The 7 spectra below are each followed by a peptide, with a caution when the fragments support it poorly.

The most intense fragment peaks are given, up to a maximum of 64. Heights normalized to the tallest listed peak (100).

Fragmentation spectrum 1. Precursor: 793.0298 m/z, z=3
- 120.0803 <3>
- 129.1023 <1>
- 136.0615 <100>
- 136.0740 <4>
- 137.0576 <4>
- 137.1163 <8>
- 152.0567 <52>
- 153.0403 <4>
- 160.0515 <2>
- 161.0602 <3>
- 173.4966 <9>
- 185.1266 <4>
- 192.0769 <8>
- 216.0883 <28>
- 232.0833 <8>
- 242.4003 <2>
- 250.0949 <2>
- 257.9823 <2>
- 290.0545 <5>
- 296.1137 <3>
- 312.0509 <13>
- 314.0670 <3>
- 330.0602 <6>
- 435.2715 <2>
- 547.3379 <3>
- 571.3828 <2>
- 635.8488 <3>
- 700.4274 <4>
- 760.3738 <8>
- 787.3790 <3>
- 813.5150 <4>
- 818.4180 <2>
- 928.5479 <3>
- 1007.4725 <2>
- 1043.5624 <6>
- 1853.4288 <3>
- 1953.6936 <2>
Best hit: unassigned

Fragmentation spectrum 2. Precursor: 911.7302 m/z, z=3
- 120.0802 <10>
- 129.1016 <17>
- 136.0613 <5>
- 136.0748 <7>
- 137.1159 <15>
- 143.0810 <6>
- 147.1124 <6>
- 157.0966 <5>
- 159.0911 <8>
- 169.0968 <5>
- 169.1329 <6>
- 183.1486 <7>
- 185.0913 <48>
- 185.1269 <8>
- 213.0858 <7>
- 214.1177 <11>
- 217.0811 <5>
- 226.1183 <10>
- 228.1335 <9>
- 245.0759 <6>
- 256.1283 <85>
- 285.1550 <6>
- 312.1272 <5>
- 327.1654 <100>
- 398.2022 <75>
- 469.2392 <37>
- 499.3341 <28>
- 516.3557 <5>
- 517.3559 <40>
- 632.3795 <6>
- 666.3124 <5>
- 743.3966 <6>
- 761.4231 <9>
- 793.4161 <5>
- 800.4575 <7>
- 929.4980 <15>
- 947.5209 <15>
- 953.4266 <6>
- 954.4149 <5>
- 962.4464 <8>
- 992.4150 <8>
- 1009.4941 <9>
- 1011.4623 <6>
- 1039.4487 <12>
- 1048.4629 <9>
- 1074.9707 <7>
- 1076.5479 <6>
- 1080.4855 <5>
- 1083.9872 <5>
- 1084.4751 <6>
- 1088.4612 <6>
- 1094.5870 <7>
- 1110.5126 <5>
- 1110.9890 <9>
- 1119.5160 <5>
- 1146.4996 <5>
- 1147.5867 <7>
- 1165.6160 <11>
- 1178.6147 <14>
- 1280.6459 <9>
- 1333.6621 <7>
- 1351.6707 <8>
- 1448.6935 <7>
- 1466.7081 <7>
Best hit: (ac)-AAAAAAAGDS(ph)DSWDADAFSVEDPVR(+10)K(+8)
Posterior probability: 55%
Could also be: (ac)-AAAAAAAGDSDS(ph)WDADAFSVEDPVR(+10)K(+8), probability 45%
Source protein: Eukaryotic translation initiation factor 3 subunit J (EIF3J, O75822)
Labelled peaks, taking the likeliest candidate: 327.1654 = b4+; 256.1283 = b3+; 398.2022 = b5+; 185.0913 = b2+; 517.3559 = y4+; 469.2392 = b6+; 929.4980 = y8-H2O+; 947.5209 = y8+; 137.1159 = y1-H2O+; 1165.6160 = y10+; 214.1177 = internal-AAA; 120.0802 = immonium F; 228.1335 = a3+; 1048.4629 = y19-H3PO4++; 761.4231 = y6+; 1280.6459 = y11+; 962.4464 = y17-H3PO4++; 1351.6707 = y12+; 159.0911 = immonium W; 1333.6621 = y12-H2O+; 1466.7081 = y13+; 1448.6935 = y13-H2O+; 213.0858 = internal-DP; 1094.5870 = y9+; 1084.4751 = y20-H3PO4++ M+1; 245.0759 = internal-ED; 285.1550 = internal-AAAA; 632.3795 = y5+; 1088.4612 = y19-H2O++; 143.0810 = internal-AA; 217.0811 = internal-ED-CO; 1083.9872 = y20-H3PO4++; 157.0966 = a2+; 1119.5160 = y21-H3PO4++

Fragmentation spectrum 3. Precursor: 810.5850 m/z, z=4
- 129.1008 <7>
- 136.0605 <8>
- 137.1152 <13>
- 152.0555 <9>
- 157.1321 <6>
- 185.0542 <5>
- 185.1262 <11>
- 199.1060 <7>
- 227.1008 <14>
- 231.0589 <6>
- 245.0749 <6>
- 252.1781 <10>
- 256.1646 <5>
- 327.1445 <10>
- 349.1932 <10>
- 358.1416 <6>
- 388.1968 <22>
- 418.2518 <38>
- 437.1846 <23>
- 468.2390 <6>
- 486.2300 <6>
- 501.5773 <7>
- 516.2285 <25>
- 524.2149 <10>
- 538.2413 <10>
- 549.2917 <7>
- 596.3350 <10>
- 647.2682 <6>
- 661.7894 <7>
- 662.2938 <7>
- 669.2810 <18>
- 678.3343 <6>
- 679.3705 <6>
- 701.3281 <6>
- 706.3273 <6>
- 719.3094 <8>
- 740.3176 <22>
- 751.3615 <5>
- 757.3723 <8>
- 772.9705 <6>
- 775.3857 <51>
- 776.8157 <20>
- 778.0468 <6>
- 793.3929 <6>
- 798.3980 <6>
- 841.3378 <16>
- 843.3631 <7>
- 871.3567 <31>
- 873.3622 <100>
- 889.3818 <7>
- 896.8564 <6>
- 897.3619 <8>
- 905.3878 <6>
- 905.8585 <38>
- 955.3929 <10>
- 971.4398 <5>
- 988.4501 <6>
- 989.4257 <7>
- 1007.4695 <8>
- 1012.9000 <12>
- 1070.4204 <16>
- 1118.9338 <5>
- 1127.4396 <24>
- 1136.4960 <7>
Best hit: R(+10)C(cam)PNMAMK(+8)EADDDEEVDDNIPEMPS(ph)PK(+8)
Posterior probability: 99%
Could also be: none
Source protein: DNA (cytosine-5)-methyltransferase 1 (DNMT1, P26358)
Labelled peaks: 873.3622 = y7+; 775.3857 = y7-H3PO4+; 418.2518 = y4-H3PO4+; 905.8585 = b15++; 871.3567 = b7+; 516.2285 = y4+; 1127.4396 = b19++; 437.1846 = y7++; 740.3176 = b6+; 388.1968 = y7-H3PO4++; 776.8157 = b13++; 669.2810 = b5+; 841.3378 = b14++; 1070.4204 = b18++; 227.1008 = internal-PE; 137.1152 = y1-H2O+; 1012.9000 = b17++; 955.3929 = b16++; 252.1781 = y2+; 327.1445 = b2+; 538.2413 = b4+; 1007.4695 = b8+; 719.3094 = b12++; 897.3619 = b15-H2O++ M+1; 199.1060 = internal-PE-CO; 843.3631 = a7+; 662.2938 = b11++ M+1; 549.2917 = y5-H3PO4+; 661.7894 = b11++; 231.0589 = internal-DD; 678.3343 = y6-H3PO4+; 358.1416 = internal-PEM; 896.8564 = b15-H2O++; 468.2390 = internal-AMK(+8)E; 647.2682 = y5+; 245.0749 = internal-DE; 1118.9338 = b19-NH3++

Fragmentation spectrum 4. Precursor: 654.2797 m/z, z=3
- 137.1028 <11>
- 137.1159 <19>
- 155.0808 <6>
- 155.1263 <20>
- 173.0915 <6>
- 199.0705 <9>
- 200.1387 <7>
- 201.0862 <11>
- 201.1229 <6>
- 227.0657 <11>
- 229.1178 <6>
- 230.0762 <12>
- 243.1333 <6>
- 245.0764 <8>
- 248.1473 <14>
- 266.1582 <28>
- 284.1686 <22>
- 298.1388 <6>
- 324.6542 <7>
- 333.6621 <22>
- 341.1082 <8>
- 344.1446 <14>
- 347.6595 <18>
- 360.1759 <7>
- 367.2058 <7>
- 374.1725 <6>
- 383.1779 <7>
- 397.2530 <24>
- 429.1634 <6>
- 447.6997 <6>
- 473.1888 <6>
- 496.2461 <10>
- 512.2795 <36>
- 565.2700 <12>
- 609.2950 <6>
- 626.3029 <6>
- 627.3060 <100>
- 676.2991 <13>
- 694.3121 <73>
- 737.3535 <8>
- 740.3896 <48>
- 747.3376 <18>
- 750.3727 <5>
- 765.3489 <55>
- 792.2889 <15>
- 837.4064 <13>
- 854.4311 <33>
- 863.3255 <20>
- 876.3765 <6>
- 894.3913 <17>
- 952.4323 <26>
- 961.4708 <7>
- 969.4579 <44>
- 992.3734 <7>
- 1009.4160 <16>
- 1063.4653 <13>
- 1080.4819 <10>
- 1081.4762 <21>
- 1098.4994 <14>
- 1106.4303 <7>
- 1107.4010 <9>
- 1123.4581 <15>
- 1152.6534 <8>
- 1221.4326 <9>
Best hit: K(+8)ETES(ph)EAEDNLDDLEK(+8)
Posterior probability: 98%
Could also be: none
Source protein: Serine/arginine repetitive matrix protein 1 (SRRM1, Q8IYB3)
Labelled peaks: 627.3060 = y5+; 694.3121 = b6-H3PO4+; 765.3489 = b7-H3PO4+; 740.3896 = y6+; 969.4579 = y8+; 512.2795 = y4+; 854.4311 = y7+; 266.1582 = b2+; 952.4323 = y8-NH3+; 397.2530 = y3+; 284.1686 = y2+; 1081.4762 = y9-NH3+; 863.3255 = b7+; 155.1263 = y1+; 137.1159 = y1-H2O+; 347.6595 = b6-H3PO4++; 894.3913 = b8-H3PO4+; 1009.4160 = b9-H3PO4+; 792.2889 = b6+; 1123.4581 = b10-H3PO4+; 1098.4994 = y9+; 344.1446 = internal-LDD; 248.1473 = b2-H2O+; 837.4064 = y7-NH3+; 230.0762 = internal-DN; 565.2700 = b5-H3PO4+; 227.0657 = internal-ED-H2O; 201.0862 = internal-EA; 1080.4819 = y9-H2O+; 496.2461 = b4+; 1107.4010 = b9+; 1221.4326 = b10+; 245.0764 = internal-ED; 992.3734 = b8+; 383.1779 = b7-H3PO4++; 367.2058 = b3+; 201.1229 = internal-LD-CO; 609.2950 = y5-H2O+; 447.6997 = b8-H3PO4++; 243.1333 = internal-LE; 173.0915 = internal-EA-CO; 473.1888 = internal-DDLE; 229.1178 = internal-LD

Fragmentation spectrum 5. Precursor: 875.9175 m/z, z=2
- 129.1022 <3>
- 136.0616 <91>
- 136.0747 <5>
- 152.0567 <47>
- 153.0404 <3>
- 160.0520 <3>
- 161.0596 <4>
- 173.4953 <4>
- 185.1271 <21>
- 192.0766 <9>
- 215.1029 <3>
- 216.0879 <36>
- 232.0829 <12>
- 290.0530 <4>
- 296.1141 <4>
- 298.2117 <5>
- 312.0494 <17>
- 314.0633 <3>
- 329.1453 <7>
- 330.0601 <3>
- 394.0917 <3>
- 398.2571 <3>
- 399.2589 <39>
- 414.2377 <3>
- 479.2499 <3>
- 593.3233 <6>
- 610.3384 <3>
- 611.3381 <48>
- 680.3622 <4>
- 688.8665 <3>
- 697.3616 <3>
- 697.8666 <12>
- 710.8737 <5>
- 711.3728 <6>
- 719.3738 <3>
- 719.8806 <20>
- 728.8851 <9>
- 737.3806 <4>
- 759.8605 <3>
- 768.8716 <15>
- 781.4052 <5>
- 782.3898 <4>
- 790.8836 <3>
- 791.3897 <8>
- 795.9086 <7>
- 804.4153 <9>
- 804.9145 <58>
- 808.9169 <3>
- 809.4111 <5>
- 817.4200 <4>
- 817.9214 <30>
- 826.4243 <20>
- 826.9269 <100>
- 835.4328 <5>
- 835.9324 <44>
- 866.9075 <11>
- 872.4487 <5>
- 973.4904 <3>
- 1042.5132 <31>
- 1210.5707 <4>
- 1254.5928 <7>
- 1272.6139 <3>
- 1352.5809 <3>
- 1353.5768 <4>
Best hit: VDNLTYR(+10)TS(ph)PDTLR(+10)
Posterior probability: 99%
Could also be: none
Source protein: Serine/arginine-rich splicing factor 2 (SRSF2, Q01130)
Labelled peaks: 826.9269 = prec-H3PO4++; 611.3381 = y5+; 399.2589 = y3+; 1042.5132 = b9-H3PO4+; 185.1271 = y1+; 719.8806 = y12-H3PO4++; 768.8716 = y12++; 866.9075 = prec-H2O++; 329.1453 = b3+; 1254.5928 = b11-H3PO4+; 593.3233 = y5-H2O+; 298.2117 = y2+; 136.0747 = immonium Y; 872.4487 = b7+; 781.4052 = y7-H3PO4+; 680.3622 = y6-H3PO4+; 1353.5768 = b11+ M+1; 759.8605 = y12-H2O++; 1352.5809 = b11+; 215.1029 = b2+; 973.4904 = b8+

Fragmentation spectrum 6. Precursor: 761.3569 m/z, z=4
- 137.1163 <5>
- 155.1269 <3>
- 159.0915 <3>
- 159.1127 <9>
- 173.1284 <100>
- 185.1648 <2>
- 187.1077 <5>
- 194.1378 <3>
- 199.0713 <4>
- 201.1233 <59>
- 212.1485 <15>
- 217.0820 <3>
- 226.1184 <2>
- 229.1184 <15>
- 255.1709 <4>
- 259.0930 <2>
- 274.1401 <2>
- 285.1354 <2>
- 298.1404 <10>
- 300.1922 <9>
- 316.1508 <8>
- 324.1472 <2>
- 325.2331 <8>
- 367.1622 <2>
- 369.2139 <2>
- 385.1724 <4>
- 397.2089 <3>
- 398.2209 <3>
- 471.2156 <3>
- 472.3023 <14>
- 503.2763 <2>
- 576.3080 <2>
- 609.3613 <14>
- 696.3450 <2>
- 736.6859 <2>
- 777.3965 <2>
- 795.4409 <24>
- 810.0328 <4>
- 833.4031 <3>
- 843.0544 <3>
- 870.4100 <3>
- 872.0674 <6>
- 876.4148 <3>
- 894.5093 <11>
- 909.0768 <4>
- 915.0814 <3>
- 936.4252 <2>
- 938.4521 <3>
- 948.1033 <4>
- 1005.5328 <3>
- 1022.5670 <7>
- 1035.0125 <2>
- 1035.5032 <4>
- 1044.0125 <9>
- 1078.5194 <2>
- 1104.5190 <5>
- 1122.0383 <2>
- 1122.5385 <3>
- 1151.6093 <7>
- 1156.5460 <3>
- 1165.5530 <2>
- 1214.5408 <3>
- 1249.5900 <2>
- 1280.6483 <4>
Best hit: SLVESVSSS(ph)PNK(+8)ESNEEEQVWHFLGK(+8)
Posterior probability: 90%
Could also be: SLVESVSS(ph)SPNK(+8)ESNEEEQVWHFLGK(+8), probability 5%
Source protein: Inorganic pyrophosphatase 2, mitochondrial (PPA2, Q9H2U2)
Labelled peaks, taking the likeliest candidate: 173.1284 = a2+; 201.1233 = b2+; 795.4409 = y6+; 212.1485 = y2+; 229.1184 = internal-VE; 472.3023 = y4+; 609.3613 = y5+; 894.5093 = y7+; 298.1404 = internal-VES-H2O; 159.1127 = internal-SV-CO; 1044.0125 = y17++; 300.1922 = b3+; 316.1508 = internal-VES; 325.2331 = y3+; 1151.6093 = y9+; 1022.5670 = y8+; 872.0674 = y22+++; 187.1077 = internal-SV; 137.1163 = y1-H2O+; 810.0328 = y20+++; 1035.5032 = y17-NH3++; 948.1033 = y24+++; 1280.6483 = y10+; 199.0713 = internal-ES-H2O; 155.1269 = y1+; 870.4100 = y14++; 1214.5408 = y20++; 398.2209 = y6++; 915.0814 = y23+++; 1122.5385 = y19-H3PO4++ M+1; 1005.5328 = y8-NH3+; 217.0820 = internal-ES; 843.0544 = y21+++; 471.2156 = internal-WHF; 194.1378 = y2-H2O+; 159.0915 = immonium W; 1078.5194 = y18-H3PO4++; 1165.5530 = y20-H3PO4++; 503.2763 = y8-NH3++; 274.1401 = internal-SVS; 1035.0125 = y17-H2O++; 576.3080 = y9++; 696.3450 = y17+++; 285.1354 = internal-HF; 324.1472 = internal-WH; 1122.0383 = y19-H3PO4++; 259.0930 = internal-EE

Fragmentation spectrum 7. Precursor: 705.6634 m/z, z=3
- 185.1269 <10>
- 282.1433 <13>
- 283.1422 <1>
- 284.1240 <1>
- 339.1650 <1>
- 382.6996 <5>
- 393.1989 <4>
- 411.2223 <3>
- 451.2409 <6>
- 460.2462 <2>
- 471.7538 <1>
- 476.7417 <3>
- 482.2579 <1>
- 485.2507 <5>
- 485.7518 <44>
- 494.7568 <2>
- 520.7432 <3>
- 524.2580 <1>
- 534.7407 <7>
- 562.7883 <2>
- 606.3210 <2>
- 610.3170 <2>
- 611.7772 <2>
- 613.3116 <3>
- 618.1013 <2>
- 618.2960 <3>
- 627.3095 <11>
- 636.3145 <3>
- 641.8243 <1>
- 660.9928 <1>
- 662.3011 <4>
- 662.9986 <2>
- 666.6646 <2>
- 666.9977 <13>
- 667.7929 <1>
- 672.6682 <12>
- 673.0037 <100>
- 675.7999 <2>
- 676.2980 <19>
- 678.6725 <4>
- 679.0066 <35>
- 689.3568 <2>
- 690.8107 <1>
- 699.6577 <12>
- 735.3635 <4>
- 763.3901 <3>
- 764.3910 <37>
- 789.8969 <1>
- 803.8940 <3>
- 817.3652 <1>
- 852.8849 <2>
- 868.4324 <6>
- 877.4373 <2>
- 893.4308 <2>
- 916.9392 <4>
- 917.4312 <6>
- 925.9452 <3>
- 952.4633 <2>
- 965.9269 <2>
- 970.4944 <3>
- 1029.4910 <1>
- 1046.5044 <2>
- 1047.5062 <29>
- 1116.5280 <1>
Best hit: R(+10)DGPGLER(+10)S(ph)PGEPGGAAPER(+10)
Posterior probability: 99%
Could also be: none
Source protein: NAD-dependent protein deacetylase sirtuin-1 (SIRT1, Q96EB6)
Labelled peaks: 673.0037 = prec-H3PO4+++; 485.7518 = b9-H3PO4++; 764.3910 = y8+; 1047.5062 = y11+; 676.2980 = b12++; 282.1433 = b2+; 699.6577 = prec-H2O+++; 627.3095 = b12-H3PO4++; 185.1269 = y1+; 534.7407 = b9++; 868.4324 = y18-H3PO4++; 917.4312 = b19-H3PO4++ M+1; 451.2409 = b8++; 382.6996 = y8++; 916.9392 = b19-H3PO4++; 735.3635 = b7+; 803.8940 = b17-H3PO4++; 411.2223 = y3+; 925.9452 = y19-H3PO4++; 970.4944 = b9-H3PO4+; 893.4308 = y9+; 610.3170 = y6+; 611.7772 = b11++; 562.7883 = b11-H3PO4++; 965.9269 = b19++; 606.3210 = b6+; 852.8849 = b17++; 1116.5280 = y12-H3PO4+; 284.1240 = internal-PGE; 1029.4910 = y11-H2O+; 339.1650 = b3+; 817.3652 = b16++; 283.1422 = internal-PGGA; 690.8107 = y13++; 641.8243 = y13-H3PO4++; 524.2580 = y11++; 482.2579 = y4+

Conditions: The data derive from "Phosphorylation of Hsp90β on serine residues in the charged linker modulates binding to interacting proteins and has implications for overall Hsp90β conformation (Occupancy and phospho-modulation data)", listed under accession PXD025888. Derived from Homo sapiens. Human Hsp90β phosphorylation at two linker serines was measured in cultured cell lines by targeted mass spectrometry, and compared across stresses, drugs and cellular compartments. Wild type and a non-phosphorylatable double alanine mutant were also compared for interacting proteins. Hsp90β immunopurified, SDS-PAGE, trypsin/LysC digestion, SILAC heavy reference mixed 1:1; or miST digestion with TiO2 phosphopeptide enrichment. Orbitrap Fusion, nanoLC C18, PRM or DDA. Note that the instrument was Orbitrap Fusion.